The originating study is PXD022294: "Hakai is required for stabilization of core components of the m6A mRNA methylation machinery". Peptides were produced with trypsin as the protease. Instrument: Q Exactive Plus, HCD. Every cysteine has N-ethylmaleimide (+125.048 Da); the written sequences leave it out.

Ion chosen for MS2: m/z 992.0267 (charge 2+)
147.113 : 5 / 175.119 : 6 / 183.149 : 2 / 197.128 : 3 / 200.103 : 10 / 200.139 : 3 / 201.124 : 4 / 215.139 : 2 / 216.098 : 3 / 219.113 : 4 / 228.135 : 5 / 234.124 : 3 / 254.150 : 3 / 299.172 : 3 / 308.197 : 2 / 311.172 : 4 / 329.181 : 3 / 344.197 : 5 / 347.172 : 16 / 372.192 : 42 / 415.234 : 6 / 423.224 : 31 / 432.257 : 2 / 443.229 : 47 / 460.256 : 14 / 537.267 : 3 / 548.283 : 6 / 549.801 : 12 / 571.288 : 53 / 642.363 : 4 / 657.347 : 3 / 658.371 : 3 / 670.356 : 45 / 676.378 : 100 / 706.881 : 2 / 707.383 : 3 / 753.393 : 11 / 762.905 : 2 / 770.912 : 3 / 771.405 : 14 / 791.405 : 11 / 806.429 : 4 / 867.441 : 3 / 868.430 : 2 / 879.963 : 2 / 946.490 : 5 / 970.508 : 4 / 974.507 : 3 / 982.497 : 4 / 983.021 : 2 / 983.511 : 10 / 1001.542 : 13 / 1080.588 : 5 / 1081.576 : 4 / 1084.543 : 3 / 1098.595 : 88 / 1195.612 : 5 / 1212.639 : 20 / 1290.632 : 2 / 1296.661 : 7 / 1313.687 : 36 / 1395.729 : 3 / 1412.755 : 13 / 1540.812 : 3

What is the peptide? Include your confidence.
(pyro)-QLFAQVTNPPIDPFREK - 0.90

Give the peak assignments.
- 147.113: y1
- 197.128: a2
- 200.103: int. AQ
- 200.139: int. QV-CO
- 201.124: int. VT
- 216.098: int. TN
- 219.113: int. FA
- 228.135: int. QV
- 299.172: int. AQV
- 308.197: int. PPI
- 311.172: int. QVT-H2O
- 329.181: int. QVT
- 344.197: a3
- 347.172: int. FAQ
- 372.192: b3
- 415.234: y3-NH3
- 423.224: int. PPID
- 432.257: y3
- 443.229: b4
- 460.256: int. LFAQ
- 549.801: y9^2+
- 571.288: b5
- 642.363: a6
- 657.347: y11^2+
- 658.371: y5-H2O
- 670.356: b6
- 676.378: y5
- 706.881: y12^2+
- 707.383: y12^2+ isotope
- 753.393: b7-H2O
- 770.912: y13^2+
- 771.405: b7
- 791.405: y6
- 806.429: y14^2+
- 867.441: b8-H2O
- 879.963: y15^2+
- 982.497: b9
- 983.021: precursor-H2O^2+
- 983.511: precursor-NH3^2+
- 1001.542: y8
- 1080.588: y9-H2O
- 1081.576: y9-NH3
- 1098.595: y9
- 1195.612: y10-NH3
- 1212.639: y10
- 1290.632: b12-NH3
- 1296.661: y11-NH3
- 1313.687: y11
- 1395.729: y12-NH3
- 1412.755: y12
- 1540.812: y13

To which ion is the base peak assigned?
Peak at m/z 676.378, assigned y5: the last 5 residues (PFREK), charge 1+.

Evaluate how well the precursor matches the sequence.
The error is +6.4 ppm relative to the theoretical m/z of 992.0204.

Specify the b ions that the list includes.
b3, b4, b5, b6, b7 and b9.